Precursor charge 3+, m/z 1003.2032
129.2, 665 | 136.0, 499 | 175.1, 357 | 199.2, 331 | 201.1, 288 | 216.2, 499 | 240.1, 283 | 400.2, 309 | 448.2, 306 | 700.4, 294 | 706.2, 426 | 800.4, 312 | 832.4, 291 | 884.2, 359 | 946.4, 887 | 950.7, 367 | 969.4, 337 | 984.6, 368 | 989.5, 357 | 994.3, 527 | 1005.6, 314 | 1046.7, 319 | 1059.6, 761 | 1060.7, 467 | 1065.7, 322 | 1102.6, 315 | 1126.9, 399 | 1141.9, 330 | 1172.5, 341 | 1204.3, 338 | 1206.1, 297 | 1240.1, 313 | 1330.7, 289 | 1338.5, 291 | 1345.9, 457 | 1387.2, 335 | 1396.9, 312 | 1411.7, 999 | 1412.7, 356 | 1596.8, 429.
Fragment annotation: 175.1 (y1), 946.4 (y8), 1059.6 (y9), 1172.5 (y10), 1411.7 (y13), 984.6 (y18²⁺), 1240.1 (y23²⁺), 1396.9 (y26²⁺), 216.2 (b2), 400.2 (b4), 201.1 (b4²⁺), 969.4 (b9), 1596.8 (b15), 1060.7 (y9+i), 1412.7 (y13+i)
Candidate peptides: {"SQAIEGLVK(+43.01)ANDIDVPAALIDSEIDVLR": 0.35}
Neutral mass: 3006.588 Da

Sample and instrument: Proteins were digested with trypsin. Fragment spectra were generated by HCD and measured on Orbitrap Fusion. Expect fragment mass errors of up to 0.5 m/z.